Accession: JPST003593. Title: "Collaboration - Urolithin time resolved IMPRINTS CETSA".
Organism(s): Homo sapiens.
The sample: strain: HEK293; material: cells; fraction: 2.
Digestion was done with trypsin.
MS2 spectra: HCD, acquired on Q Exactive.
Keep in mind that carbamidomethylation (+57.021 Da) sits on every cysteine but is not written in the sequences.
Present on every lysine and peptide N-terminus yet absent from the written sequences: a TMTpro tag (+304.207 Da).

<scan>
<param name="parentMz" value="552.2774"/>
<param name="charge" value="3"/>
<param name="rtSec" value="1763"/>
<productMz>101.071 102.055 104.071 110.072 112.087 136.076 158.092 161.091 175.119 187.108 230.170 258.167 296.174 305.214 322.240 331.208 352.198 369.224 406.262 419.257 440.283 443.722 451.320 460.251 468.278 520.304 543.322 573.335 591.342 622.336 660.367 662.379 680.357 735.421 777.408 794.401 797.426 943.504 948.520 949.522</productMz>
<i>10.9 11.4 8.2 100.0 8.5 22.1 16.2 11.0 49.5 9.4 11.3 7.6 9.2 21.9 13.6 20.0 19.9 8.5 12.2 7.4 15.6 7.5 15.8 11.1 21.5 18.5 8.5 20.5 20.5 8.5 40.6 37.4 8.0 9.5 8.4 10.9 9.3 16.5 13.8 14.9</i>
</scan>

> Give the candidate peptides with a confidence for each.
YM[Oxidation]ENHSIEGVR (very strong)

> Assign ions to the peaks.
{"175.119": "y1", "331.208": "y3", "460.251": "y4", "573.335": "y5", "660.367": "y6", "797.426": "y7", "468.278": "b1", "158.092": "y1-NH3", "680.357": "b3-CH4SO", "794.401": "b4-CH4SO", "440.283": "a1", "102.055": "imm(E)", "110.072": "imm(H)", "112.087": "imm(R-NH3)", "136.076": "imm(Y)", "305.214": "intact tag"}

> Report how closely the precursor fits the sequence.
The error is -0.1 ppm relative to the theoretical m/z of 552.2775.

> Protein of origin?
Pre-mRNA-processing factor 39 (PRPF39, Q86UA1), residues 396 to 406.

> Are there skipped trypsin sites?
The peptide contains none.